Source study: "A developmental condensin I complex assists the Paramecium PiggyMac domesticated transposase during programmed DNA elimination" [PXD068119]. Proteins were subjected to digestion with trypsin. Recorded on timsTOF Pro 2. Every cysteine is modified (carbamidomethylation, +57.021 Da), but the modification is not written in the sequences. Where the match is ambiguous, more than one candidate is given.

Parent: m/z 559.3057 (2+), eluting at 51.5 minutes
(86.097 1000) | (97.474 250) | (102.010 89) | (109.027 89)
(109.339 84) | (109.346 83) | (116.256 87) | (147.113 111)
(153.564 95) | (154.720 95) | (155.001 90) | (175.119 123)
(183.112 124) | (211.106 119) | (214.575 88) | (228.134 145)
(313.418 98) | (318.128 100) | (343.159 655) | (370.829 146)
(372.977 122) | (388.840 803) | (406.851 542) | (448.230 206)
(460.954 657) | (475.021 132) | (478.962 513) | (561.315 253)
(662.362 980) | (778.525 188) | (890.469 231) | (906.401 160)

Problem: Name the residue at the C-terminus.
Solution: R, that is, arginine.

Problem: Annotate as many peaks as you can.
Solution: 86.097 [L/I immonium], 175.119 [y1], 211.106 [b2-NH3], 228.134 [b2], 343.159 [b3], 448.230 [y3], 561.315 [y4], 662.362 [y5], 890.469 [y7]

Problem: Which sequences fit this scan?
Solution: LNDLTLICR
P(correct): 99%

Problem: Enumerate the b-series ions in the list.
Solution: b2 and b3.

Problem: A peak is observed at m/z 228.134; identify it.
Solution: Ion b2 is the peak at m/z 228.134: the first 2 residues (LN), charge 1+.

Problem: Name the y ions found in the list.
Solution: y1, y3, y4, y5 and y7.

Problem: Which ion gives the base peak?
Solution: m/z 86.097 is identified as L/I immonium, representing the immonium ion of leucine or isoleucine.